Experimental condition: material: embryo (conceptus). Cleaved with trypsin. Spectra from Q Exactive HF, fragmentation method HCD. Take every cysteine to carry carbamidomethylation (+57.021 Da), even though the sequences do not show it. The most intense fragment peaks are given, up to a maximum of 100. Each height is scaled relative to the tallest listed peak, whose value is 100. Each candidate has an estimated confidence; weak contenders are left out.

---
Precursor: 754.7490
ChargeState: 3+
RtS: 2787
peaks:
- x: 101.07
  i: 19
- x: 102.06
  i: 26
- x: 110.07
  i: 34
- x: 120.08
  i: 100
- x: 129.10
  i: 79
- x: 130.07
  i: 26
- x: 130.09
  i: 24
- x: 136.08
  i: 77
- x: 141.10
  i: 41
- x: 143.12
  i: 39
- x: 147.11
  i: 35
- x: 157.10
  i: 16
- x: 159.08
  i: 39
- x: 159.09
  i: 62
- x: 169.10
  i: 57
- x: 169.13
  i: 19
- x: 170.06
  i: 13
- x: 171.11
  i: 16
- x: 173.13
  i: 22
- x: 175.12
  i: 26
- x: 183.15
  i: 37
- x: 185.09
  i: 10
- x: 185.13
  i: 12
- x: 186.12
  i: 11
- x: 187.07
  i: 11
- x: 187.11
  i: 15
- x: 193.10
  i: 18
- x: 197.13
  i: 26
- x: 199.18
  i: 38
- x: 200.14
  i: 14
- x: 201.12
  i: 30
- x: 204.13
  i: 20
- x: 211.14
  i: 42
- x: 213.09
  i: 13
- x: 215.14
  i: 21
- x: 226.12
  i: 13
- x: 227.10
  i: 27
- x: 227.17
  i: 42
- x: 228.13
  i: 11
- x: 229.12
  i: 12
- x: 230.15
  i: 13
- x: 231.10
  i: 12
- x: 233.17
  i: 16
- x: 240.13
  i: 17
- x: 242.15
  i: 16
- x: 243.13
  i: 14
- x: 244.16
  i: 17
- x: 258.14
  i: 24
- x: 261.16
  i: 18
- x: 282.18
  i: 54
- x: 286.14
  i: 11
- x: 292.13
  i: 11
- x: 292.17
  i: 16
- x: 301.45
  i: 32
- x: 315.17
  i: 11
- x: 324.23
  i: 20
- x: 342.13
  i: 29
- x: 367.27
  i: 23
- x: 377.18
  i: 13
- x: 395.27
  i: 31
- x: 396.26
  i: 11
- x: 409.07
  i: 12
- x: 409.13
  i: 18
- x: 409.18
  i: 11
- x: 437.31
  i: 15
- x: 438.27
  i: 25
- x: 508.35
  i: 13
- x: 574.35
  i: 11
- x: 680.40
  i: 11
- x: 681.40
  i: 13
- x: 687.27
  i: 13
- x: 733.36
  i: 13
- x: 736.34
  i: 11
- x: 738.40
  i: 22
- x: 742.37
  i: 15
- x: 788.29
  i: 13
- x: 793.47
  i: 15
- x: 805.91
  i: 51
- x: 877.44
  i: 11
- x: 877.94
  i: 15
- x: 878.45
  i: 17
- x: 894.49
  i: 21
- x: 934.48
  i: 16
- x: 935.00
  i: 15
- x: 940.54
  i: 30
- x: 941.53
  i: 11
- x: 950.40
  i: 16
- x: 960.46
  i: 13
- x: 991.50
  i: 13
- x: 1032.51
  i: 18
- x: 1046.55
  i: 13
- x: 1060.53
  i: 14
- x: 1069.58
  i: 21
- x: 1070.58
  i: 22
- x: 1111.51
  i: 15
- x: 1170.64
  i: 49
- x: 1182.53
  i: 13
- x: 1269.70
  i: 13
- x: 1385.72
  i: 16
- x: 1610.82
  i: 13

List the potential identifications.
APIILGSPEDVTEFLELYKK (99%)

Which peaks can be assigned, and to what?
ion	m/z
y1	147.11
y3	438.27
y5	680.40
y6	793.47
y7	940.54
y8	1069.58
y9	1170.64
y10	1269.70
y13	1610.82
y13 2+	805.91
y15 2+	877.94
y16 2+	934.48
b2	169.10
b3	282.18
b4	395.27
b5	508.35
y1-H2O	129.10
y1-NH3	130.09
a2	141.10
a4	367.27
int LGS-H2O	240.13
int LGS	258.14
int PII	324.23
int PED	342.13
int PIIL	437.31
Imm-E	102.06
Imm-F	120.08
Imm-Y	136.08
y8 iso1	1070.58

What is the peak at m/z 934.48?
The ion observed at m/z 934.48 is y16 2+. It represents the last 16 residues (LGSPEDVTEFLELYKK), charge 2+.